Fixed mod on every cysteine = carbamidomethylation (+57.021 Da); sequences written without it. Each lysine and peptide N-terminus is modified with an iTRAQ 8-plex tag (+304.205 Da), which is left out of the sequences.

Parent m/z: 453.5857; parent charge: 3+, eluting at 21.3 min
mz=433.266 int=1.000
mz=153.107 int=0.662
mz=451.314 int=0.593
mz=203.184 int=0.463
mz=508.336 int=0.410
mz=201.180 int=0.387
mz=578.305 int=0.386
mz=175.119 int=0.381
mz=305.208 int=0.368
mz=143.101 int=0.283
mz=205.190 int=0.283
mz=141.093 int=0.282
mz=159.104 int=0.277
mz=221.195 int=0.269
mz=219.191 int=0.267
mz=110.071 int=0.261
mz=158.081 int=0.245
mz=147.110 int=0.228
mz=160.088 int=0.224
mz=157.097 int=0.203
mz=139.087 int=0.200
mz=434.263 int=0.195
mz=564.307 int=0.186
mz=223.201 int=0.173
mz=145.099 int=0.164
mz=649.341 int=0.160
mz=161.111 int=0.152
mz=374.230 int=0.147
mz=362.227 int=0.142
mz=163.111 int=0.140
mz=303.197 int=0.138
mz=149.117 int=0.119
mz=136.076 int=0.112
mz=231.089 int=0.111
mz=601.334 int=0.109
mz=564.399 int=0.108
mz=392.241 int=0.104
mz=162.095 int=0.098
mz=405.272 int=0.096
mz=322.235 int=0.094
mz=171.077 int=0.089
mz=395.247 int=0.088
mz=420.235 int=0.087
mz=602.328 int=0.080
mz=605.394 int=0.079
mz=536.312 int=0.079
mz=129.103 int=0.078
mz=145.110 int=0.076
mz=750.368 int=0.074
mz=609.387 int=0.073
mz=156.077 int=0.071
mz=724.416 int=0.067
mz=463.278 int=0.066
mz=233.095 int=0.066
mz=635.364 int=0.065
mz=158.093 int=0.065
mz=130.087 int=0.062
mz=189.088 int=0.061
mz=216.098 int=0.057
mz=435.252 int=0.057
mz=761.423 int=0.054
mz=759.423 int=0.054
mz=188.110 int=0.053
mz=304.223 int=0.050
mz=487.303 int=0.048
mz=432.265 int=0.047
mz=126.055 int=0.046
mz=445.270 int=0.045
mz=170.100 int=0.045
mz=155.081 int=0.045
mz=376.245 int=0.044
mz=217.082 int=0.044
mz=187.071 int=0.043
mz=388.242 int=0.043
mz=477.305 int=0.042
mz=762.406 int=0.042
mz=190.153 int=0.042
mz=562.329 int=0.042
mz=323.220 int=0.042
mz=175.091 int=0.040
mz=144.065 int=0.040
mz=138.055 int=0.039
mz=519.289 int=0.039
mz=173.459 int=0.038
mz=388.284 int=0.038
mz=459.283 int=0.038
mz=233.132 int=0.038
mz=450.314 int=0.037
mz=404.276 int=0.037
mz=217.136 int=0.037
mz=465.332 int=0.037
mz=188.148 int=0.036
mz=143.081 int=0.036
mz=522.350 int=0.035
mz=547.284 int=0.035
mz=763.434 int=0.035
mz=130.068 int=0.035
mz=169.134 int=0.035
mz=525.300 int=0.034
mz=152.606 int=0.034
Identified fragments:
451.314 y1
508.336 y2
609.387 y3
724.416 y4
433.266 b1
564.307 b2
750.368 b4
547.284 b2-NH3
405.272 a1
536.312 a2
305.208 intact tag
Candidate: QMADTGK [confident]
Modified residues: only the fixed ones
Calculated mass: 1357.7485 Da
Precursor error: -9.7 ppm
Bonds covered: 6 of 6
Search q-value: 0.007

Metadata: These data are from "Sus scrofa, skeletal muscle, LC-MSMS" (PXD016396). Sample species: Sus scrofa domesticus. Weaned piglets were fed a control diet (1.31% lysine), a lysine-deficient diet (0.83%), or a lysine-deficient diet followed by rescue with the control level, to test whether satellite cells and the mTORC1 pathway mediate lysine-driven muscle growth. Longissimus dorsi muscle from day 28 was analysed by 8-plex iTRAQ proteomics, with the three diet groups multiplexed in each run. Recorded for this sample: run type: fraction series; strain: Duroc x Landrace x Large White crossbred; material: longissimus dorsi skeletal muscle; multiplexed diets: control (1.31% lysine), lysine deficiency (0.83% lysine), lysine rescue, pooled reference; fraction: 8. enzyme=trypsin. Data were collected with HCD fragmentation on Orbitrap Fusion.